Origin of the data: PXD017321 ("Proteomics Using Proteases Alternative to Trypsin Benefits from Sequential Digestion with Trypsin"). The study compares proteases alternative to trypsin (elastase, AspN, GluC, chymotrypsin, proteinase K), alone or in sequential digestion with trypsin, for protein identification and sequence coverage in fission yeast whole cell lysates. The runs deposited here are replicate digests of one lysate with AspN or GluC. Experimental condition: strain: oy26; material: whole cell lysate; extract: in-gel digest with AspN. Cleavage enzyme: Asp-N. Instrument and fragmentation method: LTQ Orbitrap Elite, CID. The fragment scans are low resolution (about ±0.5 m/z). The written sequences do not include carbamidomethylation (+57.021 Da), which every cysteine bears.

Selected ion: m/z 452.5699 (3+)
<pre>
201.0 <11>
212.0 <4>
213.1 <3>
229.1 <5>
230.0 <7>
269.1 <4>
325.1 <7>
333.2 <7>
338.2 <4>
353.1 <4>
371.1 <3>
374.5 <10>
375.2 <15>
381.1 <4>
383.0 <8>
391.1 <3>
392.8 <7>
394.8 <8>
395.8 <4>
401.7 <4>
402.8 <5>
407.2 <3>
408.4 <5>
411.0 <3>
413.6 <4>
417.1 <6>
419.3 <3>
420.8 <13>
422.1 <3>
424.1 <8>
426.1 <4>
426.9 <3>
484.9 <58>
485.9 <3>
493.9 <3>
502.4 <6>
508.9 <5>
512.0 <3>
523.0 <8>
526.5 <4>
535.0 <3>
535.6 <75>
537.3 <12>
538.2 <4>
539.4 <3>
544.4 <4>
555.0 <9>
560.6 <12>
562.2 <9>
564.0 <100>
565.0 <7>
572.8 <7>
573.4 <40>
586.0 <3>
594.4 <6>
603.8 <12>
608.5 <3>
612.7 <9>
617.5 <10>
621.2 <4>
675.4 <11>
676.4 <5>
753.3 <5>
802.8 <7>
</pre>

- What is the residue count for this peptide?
  A total of 13 residues.

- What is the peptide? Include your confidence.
  DNGTGFVKVGYAK (99%)

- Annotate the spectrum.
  {"y2-NH3": 201.0, "b2": 230.0, "y3": 381.1, "y7++": 383.0, "y9++": 484.9, "y10++": 535.6, "y5": 537.3, "y5 M+1": 538.2, "y11-H2O++": 555.0, "y11++": 564.0}

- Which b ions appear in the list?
  b2.

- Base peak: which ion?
  The ion y11++ accounts for m/z 564.0: the last 11 residues (GTGFVKVGYAK), charge 2+.

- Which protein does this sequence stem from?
  Actin-related protein 2 (arp2, Q9UUJ1), residues 9 to 21.

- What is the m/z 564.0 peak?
  m/z: 564.0 | Ion: y11++ | Description: the last 11 residues (GTGFVKVGYAK), charge 2+